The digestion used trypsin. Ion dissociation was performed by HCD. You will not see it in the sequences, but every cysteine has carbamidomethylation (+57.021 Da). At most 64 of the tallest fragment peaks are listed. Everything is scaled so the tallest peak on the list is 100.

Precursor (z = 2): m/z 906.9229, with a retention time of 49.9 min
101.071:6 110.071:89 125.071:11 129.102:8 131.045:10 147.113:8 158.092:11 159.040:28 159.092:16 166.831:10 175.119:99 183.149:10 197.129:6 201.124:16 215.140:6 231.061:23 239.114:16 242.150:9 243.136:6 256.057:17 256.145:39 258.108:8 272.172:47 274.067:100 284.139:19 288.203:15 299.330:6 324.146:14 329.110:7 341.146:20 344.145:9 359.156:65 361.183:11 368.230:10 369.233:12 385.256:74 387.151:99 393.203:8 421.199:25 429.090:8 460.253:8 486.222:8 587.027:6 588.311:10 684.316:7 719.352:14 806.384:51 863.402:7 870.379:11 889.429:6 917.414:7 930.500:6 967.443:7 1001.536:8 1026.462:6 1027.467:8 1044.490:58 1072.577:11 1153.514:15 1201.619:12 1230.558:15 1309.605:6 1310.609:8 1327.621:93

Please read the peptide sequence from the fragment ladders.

Neutral precursor mass: 1811.831 Da, from m/z 906.9229 at charge 2+.

The y ladder begins at 19.018 (water plus a proton) and is read from the C-terminus:
y1 175.119: +156.101 = R
y 361.183: +186.064 = perhaps W, or A + D, or E + G (order unknown)
y 460.253: +99.070 = V
y 588.311: +128.058 = Q
y 719.352: +131.041 = M
y 806.384: +87.032 = S
y 1044.490: +238.106 = perhaps H + T (order unknown)
y 1327.621: +283.131 = perhaps P + W (order unknown)
Step from the final y ion to the whole peptide (MH+): 485.22 = an unassigned stretch

Take a proton (1.007) as the start and read the b series from the N-terminus:
b1 159.040: +158.033 = D with the terminal +43.01
b2 274.067: +115.027 = D
b3 387.151: +113.084 = L/I
b4 486.222: +99.071 = V

The steps fix [+43.0058]-DDLV<gap 283.131><gap 238.106>SMQV<gap 186.064>R, where a mass stands for residues that they leave open. L stands for leucine or isoleucine, which have the same mass.

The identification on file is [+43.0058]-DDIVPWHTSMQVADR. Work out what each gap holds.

283.131: PW, 283.132 by calculation
238.106: HT, 238.107 by calculation
186.064: AD, 186.064 by calculation
Its calculated mass is 1811.826 Da, and the precursor gives 1811.831.

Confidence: 0.99
Annotated peaks: b2 = 274.067, b3 = 387.151, y1 = 175.119, y11 = 1327.621, H immonium = 110.071, a3 = 359.156, y9 = 1044.490, y7 = 806.384, internal PW-CO = 256.145, b1 = 159.040, internal PWH = 421.199, internal PW = 284.139, b2-H2O = 256.057, internal HT = 239.114, W immonium = 159.092, internal WH = 324.146, y6 = 719.352, y3 = 361.183, y1-NH3 = 158.092, a1 = 131.045, y5 = 588.311, y4 = 460.253, y9-NH3 = 1027.467, b4 = 486.222, y11-H2O M+1 = 1310.609, Q immonium = 101.071, y8-H2O = 889.429, y11-H2O = 1309.605, internal VP = 197.129